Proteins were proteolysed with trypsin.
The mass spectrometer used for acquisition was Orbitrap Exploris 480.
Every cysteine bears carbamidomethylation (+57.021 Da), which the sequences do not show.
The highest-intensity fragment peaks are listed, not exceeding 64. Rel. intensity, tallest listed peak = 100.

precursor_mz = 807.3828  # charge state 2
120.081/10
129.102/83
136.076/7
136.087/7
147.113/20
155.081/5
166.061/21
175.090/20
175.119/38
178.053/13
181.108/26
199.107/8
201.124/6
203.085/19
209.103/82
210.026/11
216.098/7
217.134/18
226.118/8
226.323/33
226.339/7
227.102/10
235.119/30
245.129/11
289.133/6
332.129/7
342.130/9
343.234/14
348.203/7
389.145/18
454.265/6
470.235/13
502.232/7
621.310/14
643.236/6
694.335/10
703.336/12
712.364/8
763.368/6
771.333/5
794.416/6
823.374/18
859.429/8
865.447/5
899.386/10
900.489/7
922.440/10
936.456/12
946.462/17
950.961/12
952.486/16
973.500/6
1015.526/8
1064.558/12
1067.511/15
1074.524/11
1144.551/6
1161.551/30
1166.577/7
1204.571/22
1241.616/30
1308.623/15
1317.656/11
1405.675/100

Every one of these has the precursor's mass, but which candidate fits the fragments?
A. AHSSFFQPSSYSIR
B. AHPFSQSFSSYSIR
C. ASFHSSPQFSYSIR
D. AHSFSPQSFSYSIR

B = AHPFSQSFSSYSIR. Ion types: b and y; matched: 5 for A, 10 for B, 2 for C and 5 for D.

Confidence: probable, 90%
Fragment matches: F immonium 120.081, Y immonium 136.076, y1 175.119, a2 181.108, b2 209.103, y12-H2O++ 694.335, y12++ 703.336, y6 712.364, y7 859.429, y8 946.462, y9 1074.524, y10 1161.551, y11 1308.623, y12 1405.675